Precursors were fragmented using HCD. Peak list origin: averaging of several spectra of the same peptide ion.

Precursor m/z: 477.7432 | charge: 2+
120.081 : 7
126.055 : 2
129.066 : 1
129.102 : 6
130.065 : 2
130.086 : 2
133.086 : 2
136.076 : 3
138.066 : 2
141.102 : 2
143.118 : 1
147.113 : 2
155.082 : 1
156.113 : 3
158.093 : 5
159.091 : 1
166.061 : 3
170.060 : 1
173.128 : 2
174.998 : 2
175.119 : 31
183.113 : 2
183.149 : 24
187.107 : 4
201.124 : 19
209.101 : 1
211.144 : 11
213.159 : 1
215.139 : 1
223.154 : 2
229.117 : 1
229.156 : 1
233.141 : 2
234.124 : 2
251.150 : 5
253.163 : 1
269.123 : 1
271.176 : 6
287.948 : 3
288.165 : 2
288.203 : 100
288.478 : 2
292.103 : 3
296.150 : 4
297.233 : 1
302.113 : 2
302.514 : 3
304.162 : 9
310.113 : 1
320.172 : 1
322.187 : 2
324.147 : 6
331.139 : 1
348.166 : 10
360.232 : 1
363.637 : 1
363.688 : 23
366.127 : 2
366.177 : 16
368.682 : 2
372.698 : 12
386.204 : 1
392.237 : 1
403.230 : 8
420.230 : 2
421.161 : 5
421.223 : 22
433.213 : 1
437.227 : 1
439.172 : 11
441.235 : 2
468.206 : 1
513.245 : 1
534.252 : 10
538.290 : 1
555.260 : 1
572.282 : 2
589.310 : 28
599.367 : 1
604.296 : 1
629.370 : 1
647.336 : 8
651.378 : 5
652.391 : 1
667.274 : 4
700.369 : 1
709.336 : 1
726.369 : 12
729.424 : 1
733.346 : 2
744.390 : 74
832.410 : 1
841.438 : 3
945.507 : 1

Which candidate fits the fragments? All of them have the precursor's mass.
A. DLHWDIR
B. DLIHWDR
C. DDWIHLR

A fits best.

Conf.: secure
Fragment ions: y1-17 158.093 | Imm-W 159.091 | y1 175.119 | a2 201.124 | internal LH-28 223.154 | b2 229.117 | internal LH 251.150 | y2-17 271.176 | y2 288.203 | internal HW-28 296.150 | internal WD 302.113 | internal HW 324.147 | b3-18 348.166 | y5(2+) 363.688 | b3 366.177 | y3-17 386.204 | y3 403.230 | y6(2+) 420.230 | internal LHW 437.227 | internal HWD 439.172 | b4-18 534.252 | y4-17 572.282 | y4 589.310 | y5-17 709.336 | y5 726.369